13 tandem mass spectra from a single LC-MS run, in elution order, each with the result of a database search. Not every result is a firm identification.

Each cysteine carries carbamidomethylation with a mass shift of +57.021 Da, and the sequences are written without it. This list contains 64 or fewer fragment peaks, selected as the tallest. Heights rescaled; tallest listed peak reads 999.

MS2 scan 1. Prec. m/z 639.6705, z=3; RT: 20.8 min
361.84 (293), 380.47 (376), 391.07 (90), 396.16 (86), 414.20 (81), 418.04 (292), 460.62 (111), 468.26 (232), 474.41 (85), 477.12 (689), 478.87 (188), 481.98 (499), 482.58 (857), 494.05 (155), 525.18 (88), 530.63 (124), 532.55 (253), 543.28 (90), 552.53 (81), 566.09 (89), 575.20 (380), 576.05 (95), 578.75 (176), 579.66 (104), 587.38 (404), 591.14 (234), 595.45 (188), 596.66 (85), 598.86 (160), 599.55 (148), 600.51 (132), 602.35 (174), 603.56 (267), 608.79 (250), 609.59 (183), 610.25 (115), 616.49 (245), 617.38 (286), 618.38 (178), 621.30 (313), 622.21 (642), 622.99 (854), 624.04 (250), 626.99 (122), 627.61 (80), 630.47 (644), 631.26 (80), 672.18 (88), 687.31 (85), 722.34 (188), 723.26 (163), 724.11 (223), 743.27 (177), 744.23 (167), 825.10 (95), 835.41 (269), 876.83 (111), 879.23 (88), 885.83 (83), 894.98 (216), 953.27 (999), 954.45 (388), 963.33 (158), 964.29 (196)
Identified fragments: 361.84 (b7²⁺); 477.12 (y9²⁺); 482.58 (b9²⁺); 543.28 (y5); 587.38 (b11²⁺); 622.99 (b12²⁺); 672.18 (y6); 687.31 (b13²⁺); 722.34 (b7); 743.27 (y7); 835.41 (b8); 953.27 (y9); 954.45 (y9 isotope)
Best hit: KGQHAAEIQPLAQ(deam)SHATK as its M+1 isotope
Confidence in the match: 45%
Other possibilities: none of these, 55%

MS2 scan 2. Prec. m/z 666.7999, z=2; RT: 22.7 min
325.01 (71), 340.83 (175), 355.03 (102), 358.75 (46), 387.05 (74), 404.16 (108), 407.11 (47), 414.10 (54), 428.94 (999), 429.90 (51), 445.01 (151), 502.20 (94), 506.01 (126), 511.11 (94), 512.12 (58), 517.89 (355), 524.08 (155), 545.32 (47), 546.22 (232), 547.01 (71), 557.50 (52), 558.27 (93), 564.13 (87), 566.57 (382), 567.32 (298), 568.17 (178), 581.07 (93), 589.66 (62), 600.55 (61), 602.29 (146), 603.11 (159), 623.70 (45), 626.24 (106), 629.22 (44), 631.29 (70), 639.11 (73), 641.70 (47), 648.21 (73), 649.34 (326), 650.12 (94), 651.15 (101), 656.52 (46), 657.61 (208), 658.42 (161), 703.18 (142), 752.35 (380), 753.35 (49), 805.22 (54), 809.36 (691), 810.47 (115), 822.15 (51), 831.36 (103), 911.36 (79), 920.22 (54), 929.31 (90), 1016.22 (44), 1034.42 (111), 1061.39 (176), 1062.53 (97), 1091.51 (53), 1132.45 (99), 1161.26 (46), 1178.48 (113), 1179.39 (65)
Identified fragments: 404.16 (y3); 502.20 (b5); 566.57 (y10²⁺); 631.29 (y11²⁺); 657.61 (prec-H2O²⁺); 703.18 (y6); 831.36 (y7); 911.36 (b9-H2O); 929.31 (b9); 1061.39 (y9); 1062.53 (y9 isotope); 1132.45 (y10)
Best hit: AEAN(deam)DQDAIQEK
Confidence in the match: 98%
Other possibilities: -
Backbone bonds with an ion: 6 of 11

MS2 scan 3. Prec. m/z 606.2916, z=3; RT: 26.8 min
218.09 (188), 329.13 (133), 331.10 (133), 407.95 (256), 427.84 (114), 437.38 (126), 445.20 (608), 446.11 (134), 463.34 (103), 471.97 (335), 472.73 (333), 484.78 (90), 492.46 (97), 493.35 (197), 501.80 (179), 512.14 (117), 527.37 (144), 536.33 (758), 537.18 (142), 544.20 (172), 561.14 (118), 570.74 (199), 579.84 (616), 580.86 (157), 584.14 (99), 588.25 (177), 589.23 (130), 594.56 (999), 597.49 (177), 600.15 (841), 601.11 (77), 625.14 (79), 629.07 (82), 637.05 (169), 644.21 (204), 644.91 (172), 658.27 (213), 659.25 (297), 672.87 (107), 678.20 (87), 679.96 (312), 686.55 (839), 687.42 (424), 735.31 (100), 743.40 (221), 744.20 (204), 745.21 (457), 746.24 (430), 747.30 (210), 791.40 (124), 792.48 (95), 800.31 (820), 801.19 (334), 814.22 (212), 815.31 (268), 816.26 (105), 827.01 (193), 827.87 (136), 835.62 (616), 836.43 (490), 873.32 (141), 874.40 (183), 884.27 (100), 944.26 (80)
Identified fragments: 218.09 (y2); 329.13 (a3); 331.10 (y3); 437.38 (y8²⁺); 445.20 (y4); 446.11 (y4 isotope); 501.80 (y9²⁺); 544.20 (y5); 600.15 (prec-H2O³⁺); 658.27 (y6); 686.55 (b12²⁺ or b6); 745.21 (y7); 800.31 (b14²⁺); 815.31 (b7); 816.26 (b7 isotope); 827.01 (b15-H2O²⁺); 835.62 (b15²⁺); 873.32 (y8); 944.26 (b8)
Best hit: RQ(deam)AEEAEEQSNVNLAK
Confidence in the match: 60%
Other possibilities: RQAEEAEEQSN(deam)VNLAK, 20%; none of these, 20%
The site of the modification is ambiguous.

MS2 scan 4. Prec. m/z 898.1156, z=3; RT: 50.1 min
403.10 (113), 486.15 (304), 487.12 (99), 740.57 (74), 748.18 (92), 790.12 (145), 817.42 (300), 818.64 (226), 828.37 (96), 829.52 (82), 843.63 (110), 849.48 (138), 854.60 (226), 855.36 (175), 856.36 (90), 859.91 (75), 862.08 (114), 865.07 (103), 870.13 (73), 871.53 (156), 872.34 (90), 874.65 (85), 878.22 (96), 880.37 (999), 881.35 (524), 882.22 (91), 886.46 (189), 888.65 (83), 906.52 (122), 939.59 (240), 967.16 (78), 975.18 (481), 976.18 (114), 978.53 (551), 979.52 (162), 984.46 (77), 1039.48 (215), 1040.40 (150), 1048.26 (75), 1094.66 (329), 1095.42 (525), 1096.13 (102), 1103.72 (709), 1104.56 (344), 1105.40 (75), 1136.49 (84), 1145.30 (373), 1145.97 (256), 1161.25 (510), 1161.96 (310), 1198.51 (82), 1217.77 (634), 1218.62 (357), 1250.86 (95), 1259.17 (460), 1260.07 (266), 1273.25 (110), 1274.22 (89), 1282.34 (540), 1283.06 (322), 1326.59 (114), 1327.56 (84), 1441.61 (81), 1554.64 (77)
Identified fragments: 403.10 (y3); 486.15 (b4); 487.12 (b4 isotope); 740.57 (y12²⁺); 790.12 (y13²⁺); 854.60 (y14²⁺); 880.37 (y7); 881.35 (y7 isotope); 906.52 (b16²⁺); 939.59 (y16²⁺); 975.18 (y17²⁺); 984.46 (b9); 1039.48 (y18²⁺); 1103.72 (y19²⁺); 1145.30 (b20²⁺); 1161.25 (y20²⁺); 1217.77 (y21²⁺); 1259.17 (b22²⁺); 1273.25 (y22-H2O²⁺); 1282.34 (y22²⁺)
Best hit: KEIDQEAAVEVSQLRDPQHDLDR as its M+1 isotope
Confidence in the match: 90%
Other possibilities: -
Backbone bonds with an ion: 13 of 22

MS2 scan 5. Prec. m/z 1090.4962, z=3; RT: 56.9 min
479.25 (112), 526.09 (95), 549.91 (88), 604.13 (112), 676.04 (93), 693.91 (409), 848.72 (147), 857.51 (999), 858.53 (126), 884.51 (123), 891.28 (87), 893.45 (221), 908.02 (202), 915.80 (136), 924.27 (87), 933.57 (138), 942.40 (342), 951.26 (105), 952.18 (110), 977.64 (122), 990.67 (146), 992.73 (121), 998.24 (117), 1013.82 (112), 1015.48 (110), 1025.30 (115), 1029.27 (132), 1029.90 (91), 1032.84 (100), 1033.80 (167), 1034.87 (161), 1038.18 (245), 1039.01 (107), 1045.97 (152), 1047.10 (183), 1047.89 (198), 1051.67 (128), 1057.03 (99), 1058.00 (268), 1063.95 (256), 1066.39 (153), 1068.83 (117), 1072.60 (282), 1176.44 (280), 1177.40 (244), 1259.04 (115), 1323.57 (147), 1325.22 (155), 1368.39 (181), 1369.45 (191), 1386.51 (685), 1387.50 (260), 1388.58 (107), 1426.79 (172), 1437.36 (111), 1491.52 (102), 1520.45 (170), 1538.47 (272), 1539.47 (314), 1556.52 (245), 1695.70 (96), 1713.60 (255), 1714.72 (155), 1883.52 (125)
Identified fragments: 526.09 (b5-H3PO4); 604.13 (y5); 693.91 (y13²⁺); 857.51 (y16²⁺); 891.28 (y8); 893.45 (b18-H3PO4²⁺); 908.02 (y17²⁺); 942.40 (b18²⁺); 951.26 (y18²⁺); 990.67 (b19²⁺); 998.24 (b20-H3PO4²⁺); 1047.89 (b20²⁺); 1051.67 (y20²⁺); 1058.00 (prec-H3PO4³⁺); 1176.44 (y11); 1177.40 (y11 isotope); 1323.57 (y26²⁺); 1368.39 (b13); 1386.51 (y13); 1387.50 (y13 isotope); 1426.79 (b28²⁺); 1437.36 (b14-H2O); 1491.52 (b29²⁺); 1538.47 (b15-H2O); 1556.52 (b15); 1695.70 (y16-H2O); 1713.60 (y16); 1714.72 (y16 isotope); 1883.52 (b18)
Best hit: RS(ph)NSVDTGPSSSLSTPTEPLSPTSSLGEERN
Confidence in the match: 25%
Other possibilities: RSNS(ph)VDTGPSSSLSTPTEPLSPTSSLGEERN, 20%; RSNSVDTGPS(ph)SSLSTPTEPLSPTSSLGEERN, 10%; RSNSVDTGPSS(ph)SLSTPTEPLSPTSSLGEERN, 10%; none of these, 35%
The site of the modification is ambiguous.

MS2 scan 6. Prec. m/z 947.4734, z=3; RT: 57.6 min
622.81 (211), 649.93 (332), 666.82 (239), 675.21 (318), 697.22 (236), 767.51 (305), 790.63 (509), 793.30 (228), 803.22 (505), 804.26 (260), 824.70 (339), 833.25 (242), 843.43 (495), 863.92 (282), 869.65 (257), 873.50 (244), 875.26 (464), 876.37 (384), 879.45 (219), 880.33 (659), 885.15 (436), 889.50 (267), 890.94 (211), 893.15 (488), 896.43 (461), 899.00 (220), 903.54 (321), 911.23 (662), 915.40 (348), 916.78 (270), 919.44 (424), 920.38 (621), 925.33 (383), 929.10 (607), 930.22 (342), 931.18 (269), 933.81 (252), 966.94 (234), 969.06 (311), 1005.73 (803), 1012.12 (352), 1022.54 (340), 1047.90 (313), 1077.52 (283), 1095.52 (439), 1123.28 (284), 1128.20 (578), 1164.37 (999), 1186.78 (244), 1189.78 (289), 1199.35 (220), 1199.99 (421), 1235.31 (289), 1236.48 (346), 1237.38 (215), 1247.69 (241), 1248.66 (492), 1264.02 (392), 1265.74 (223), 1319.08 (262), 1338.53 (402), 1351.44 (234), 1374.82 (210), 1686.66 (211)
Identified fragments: 666.82 (b12-H2O²⁺); 803.22 (y14²⁺); 843.43 (y22³⁺); 889.50 (b8-NH3); 896.43 (b16²⁺); 916.78 (y16²⁺); 919.44 (y8); 1095.52 (y19²⁺); 1123.28 (b20-H2O²⁺); 1164.37 (y20²⁺); 1189.78 (b21²⁺); 1199.99 (y21²⁺); 1248.66 (y11); 1264.02 (y22²⁺)
Best hit: ALQEAHQQTLDDLQAEEDKVN(deam)TLTK as its M+1 isotope
Confidence in the match: 90%
Other possibilities: -
Backbone bonds with an ion: 10 of 24

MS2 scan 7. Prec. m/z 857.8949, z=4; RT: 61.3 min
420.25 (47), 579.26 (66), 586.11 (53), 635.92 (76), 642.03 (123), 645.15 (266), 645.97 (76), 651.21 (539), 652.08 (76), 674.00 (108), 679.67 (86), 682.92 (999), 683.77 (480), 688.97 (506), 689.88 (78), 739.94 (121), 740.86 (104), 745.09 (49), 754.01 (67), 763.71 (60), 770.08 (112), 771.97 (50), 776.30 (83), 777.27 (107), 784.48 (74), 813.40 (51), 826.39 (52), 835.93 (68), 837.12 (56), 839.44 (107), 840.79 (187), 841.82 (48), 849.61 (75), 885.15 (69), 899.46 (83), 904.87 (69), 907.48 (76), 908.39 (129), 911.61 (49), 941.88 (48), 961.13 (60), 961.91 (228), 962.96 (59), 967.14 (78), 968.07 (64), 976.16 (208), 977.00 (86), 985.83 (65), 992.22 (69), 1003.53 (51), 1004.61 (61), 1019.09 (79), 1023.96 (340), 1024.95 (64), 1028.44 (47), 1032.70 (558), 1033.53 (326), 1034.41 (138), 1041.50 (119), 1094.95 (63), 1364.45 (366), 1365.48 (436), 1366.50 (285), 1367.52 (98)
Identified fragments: 420.25 (y3); 651.21 (b16³⁺); 674.00 (b11²⁺); 682.92 (y12²⁺); 688.97 (b17³⁺); 754.01 (b12²⁺); 776.30 (y6); 907.48 (b15²⁺); 961.91 (y17²⁺); 976.16 (b16²⁺); 1023.96 (b17-H2O²⁺ or b17-NH3²⁺); 1032.70 (b17²⁺); 1041.50 (y18²⁺ or b27³⁺); 1364.45 (y12)
Best hit: ESEKENYLSEHCPPLHIPGSMSEVQELCK as its M+1 isotope
Confidence in the match: 85%
Other possibilities: none of these, 15%
Backbone bonds with an ion: 7 of 28

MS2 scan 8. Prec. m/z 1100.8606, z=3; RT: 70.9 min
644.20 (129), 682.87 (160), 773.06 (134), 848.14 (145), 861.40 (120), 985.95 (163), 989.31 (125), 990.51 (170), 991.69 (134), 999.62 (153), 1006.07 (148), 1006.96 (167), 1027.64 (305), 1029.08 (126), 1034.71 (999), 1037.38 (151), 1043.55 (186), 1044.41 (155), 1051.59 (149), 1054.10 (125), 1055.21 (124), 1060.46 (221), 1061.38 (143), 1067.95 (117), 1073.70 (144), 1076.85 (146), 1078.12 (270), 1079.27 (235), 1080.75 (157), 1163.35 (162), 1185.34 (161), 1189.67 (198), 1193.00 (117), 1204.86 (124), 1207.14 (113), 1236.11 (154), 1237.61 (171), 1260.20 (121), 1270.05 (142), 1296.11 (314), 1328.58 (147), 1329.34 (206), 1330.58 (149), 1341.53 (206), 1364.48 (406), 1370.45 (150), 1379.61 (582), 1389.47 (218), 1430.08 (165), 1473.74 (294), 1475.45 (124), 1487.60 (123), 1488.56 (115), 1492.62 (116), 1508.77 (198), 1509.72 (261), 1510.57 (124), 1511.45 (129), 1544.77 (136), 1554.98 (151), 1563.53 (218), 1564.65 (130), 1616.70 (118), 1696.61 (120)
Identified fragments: 644.20 (y5); 773.06 (y15²⁺); 985.95 (y19²⁺); 999.62 (b19²⁺); 1027.64 (b20²⁺ or b10-H2O); 1043.55 (y9); 1044.41 (y9 isotope); 1185.34 (y22²⁺); 1328.58 (b26²⁺); 1364.48 (y25²⁺); 1430.08 (y26²⁺); 1487.60 (y14); 1488.56 (y14 isotope); 1508.77 (y28²⁺); 1509.72 (b14-H2O); 1510.57 (b14-H2O isotope); 1544.77 (y15); 1563.53 (b30²⁺)
Best hit: AVLASMDNENM(ox)HTPDIGGQGTTSQAIQDIIR as its M+1 isotope
Confidence in the match: 60%
Other possibilities: none of these, 40%

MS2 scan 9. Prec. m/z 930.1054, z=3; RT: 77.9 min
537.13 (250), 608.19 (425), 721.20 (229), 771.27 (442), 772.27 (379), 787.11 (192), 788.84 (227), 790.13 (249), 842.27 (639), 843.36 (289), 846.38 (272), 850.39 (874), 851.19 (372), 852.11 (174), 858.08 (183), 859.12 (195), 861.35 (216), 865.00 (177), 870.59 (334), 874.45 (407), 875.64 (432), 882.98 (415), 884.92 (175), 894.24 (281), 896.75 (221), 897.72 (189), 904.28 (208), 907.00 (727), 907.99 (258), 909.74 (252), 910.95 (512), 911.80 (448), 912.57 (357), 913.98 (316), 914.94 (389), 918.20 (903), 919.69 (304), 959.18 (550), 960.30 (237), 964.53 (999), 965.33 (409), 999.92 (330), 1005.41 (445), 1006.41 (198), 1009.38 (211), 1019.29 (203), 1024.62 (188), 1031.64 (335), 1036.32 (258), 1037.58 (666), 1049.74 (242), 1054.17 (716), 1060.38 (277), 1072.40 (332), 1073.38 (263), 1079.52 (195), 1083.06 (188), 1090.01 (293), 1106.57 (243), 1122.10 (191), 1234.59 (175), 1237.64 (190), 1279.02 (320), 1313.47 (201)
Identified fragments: 771.27 (y7); 788.84 (b15-H2O²⁺); 842.27 (y8); 843.36 (y8 isotope); 846.38 (b8); 850.39 (y16²⁺); 882.98 (b17-H2O²⁺); 914.94 (y17²⁺); 964.53 (b18-H2O²⁺); 999.92 (b19-H2O²⁺); 1005.41 (y9); 1006.41 (y9 isotope); 1009.38 (b19²⁺); 1106.57 (y10); 1122.10 (b21²⁺)
Best hit: VDGDVCSLNEFSITGSTYAPEGEVLK as its M+1 isotope
Confidence in the match: 70%
Other possibilities: none of these, 30%

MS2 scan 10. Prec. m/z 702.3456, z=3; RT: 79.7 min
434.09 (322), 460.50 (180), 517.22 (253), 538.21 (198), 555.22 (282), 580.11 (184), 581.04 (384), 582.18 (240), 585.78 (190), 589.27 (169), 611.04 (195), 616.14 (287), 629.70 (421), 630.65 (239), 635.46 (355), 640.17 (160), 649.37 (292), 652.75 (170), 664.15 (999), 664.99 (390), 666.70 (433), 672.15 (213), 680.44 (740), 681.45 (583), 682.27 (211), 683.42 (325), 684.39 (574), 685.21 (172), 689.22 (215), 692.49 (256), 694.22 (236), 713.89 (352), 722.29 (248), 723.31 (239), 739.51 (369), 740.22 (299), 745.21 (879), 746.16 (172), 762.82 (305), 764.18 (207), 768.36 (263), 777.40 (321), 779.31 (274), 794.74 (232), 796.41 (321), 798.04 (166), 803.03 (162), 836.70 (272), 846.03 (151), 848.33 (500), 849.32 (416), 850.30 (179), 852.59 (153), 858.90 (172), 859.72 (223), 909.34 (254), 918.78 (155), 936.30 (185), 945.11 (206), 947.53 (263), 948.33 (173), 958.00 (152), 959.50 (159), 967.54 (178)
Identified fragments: no ion series assigned
Best hit: not identified

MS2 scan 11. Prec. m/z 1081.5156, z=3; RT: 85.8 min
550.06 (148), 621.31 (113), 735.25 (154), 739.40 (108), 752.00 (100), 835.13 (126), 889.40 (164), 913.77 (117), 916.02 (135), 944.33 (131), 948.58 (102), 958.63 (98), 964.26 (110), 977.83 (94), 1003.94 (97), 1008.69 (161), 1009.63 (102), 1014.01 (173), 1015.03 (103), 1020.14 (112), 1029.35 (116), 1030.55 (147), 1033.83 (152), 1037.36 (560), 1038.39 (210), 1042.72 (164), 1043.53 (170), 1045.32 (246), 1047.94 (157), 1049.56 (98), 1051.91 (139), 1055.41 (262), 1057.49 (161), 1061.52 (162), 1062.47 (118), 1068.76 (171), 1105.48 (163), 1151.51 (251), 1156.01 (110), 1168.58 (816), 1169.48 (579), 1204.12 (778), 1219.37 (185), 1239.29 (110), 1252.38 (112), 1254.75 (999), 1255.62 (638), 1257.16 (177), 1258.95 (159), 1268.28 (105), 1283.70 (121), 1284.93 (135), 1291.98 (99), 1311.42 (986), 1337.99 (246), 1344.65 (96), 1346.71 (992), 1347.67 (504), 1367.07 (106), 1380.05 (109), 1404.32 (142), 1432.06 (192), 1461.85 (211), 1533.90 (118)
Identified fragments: 550.06 (b5); 621.31 (b6); 739.40 (y7); 752.00 (y13²⁺); 916.02 (y16²⁺); 1037.36 (y18²⁺); 1168.58 (b11 or y20²⁺); 1204.12 (y21²⁺); 1252.38 (b22²⁺); 1254.75 (y22²⁺); 1311.42 (y23²⁺); 1346.71 (y24²⁺); 1432.06 (y26²⁺)
Best hit: DTYGIALTAYVNEAQEQTSFYHTFSSAVK as its M+1 isotope
Confidence in the match: 85%
Other possibilities: none of these, 15%
Backbone bonds with an ion: 9 of 28

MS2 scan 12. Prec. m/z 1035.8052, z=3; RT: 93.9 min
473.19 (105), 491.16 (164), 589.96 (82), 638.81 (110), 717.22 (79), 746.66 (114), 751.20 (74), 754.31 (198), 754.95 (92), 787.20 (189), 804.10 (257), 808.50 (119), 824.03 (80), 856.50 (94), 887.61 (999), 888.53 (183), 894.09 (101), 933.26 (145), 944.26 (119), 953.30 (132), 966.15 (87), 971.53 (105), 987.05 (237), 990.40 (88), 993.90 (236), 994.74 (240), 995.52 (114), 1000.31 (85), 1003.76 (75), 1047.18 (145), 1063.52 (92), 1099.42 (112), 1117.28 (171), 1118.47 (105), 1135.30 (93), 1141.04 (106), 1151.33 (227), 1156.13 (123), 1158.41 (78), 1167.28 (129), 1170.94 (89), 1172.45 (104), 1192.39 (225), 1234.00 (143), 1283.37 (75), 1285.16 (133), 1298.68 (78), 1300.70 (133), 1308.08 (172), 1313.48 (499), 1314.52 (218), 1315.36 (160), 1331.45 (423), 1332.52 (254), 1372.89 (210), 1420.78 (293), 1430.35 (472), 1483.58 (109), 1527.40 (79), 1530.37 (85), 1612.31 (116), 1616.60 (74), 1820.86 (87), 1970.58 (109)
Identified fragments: 491.16 (y4); 746.66 (b14²⁺); 787.20 (b8-NH3); 804.10 (b8); 887.61 (y15²⁺); 933.26 (b9); 944.26 (y16²⁺); 953.30 (y8); 994.74 (y17²⁺); 1099.42 (b11-H2O); 1117.28 (b11); 1118.47 (b11 isotope); 1151.33 (y20²⁺); 1308.08 (b24²⁺); 1313.48 (b13-H2O); 1314.52 (b13-H2O isotope); 1331.45 (b13); 1332.52 (b13 isotope); 1430.35 (y12)
Best hit: AGQYDGLVELATICALCN(deam)DSSLDFNETK
Confidence in the match: 50%
Other possibilities: AGQYDGLVELATICALCNDSSLDFN(deam)ETK, 20%; none of these, 30%
The site of the modification is ambiguous.

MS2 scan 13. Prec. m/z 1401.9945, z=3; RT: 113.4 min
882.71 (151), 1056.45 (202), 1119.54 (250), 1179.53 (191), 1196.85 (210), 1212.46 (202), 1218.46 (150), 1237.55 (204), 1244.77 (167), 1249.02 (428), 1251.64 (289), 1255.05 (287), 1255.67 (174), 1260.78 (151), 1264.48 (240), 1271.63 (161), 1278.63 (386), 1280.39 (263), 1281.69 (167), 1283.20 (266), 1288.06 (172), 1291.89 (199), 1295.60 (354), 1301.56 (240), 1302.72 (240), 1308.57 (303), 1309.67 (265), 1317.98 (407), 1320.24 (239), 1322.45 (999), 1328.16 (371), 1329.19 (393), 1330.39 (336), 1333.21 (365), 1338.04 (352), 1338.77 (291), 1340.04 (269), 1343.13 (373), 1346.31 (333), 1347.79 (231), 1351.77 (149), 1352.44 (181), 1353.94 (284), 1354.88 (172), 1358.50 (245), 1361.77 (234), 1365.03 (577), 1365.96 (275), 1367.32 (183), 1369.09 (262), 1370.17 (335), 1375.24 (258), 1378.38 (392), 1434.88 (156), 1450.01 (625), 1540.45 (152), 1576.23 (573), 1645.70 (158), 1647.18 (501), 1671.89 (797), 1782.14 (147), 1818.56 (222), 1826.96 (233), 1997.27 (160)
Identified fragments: 1179.53 (b21²⁺); 1301.56 (y34³⁺); 1338.77 (y23²⁺); 1645.70 (y13); 1647.18 (b30²⁺)
Best hit: MLGQTPTKEELDAIIEEVDEDGSGTIDFEEFLVM(ox)MVR as its M+1 isotope
Confidence in the match: 25%
Other possibilities: MLGQ(deam)TPTKEELDAIIEEVDEDGSGTIDFEEFLVMM(ox)VR, 5%; MLGQ(deam)TPTKEELDAIIEEVDEDGSGTIDFEEFLVM(ox)MVR, 5%; none of these, 65%

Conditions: Proteins were subjected to digestion with trypsin. The method of fragmentation was CID. Low-resolution MS/MS; allow 0.5 m/z on fragment masses.